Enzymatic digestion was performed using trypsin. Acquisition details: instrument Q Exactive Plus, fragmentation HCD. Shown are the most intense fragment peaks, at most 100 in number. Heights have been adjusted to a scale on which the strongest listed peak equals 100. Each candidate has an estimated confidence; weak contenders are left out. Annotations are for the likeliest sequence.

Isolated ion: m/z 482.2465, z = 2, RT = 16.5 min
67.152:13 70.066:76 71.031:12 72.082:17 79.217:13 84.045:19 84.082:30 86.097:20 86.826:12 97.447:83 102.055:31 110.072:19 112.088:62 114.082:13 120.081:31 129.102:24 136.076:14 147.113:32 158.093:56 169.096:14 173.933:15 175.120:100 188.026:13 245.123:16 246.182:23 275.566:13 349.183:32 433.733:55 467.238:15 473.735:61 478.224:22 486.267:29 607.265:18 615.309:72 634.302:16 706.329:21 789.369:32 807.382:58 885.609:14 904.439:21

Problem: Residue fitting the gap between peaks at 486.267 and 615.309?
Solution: Here the gap is 129.042, a match for glutamate (E) with its residue mass of 129.043.

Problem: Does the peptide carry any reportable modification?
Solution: Modifications to report: none.

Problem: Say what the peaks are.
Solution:
72.082 → imm(V)
84.045 → imm(E-H2O)
102.055 → imm(E)
112.088 → imm(R-NH3)
158.093 → y(1)-NH3
175.120 → y(1)
245.123 → y(2)-NH3
349.183 → y(3)
473.735 → precursor-NH3²⁺
478.224 → y(4)
486.267 → b(4)
607.265 → y(5)
615.309 → b(5)
706.329 → y(6)
789.369 → b(7)
807.382 → y(7)

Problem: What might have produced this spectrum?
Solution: RTVEESSR
Chance of being right: 99%